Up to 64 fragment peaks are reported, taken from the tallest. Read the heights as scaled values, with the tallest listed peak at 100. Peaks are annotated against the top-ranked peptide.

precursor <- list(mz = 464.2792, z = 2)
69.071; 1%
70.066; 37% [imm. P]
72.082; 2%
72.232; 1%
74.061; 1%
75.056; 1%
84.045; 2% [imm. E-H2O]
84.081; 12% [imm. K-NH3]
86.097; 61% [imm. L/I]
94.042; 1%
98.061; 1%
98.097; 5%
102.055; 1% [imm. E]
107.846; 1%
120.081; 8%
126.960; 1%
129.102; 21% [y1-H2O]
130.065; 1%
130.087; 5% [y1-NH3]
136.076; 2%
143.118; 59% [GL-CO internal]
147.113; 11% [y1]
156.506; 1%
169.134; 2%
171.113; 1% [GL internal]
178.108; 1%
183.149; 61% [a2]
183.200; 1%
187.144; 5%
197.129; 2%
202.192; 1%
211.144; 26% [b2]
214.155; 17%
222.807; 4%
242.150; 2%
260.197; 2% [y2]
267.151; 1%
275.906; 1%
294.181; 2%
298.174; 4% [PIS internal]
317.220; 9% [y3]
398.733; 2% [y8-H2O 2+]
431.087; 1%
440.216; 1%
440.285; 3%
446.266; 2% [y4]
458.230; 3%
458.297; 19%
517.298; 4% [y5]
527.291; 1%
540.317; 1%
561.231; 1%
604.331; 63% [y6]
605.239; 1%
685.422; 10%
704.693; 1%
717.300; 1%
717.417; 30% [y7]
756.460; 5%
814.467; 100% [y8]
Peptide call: IPISAEGLK (0.99)
Mods: none; Molecular formula: C42H74N10O13; Explained intensity: 81%; Cleavages seen: 8 of 8

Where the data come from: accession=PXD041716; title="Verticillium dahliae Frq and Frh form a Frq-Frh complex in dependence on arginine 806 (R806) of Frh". Species: Verticillium dahliae JR2. Enzyme used for proteolysis: trypsin. The instrument used was Q Exactive HF. Where isotope peaks gave a fragment's charge, it was converted to its singly charged m/z.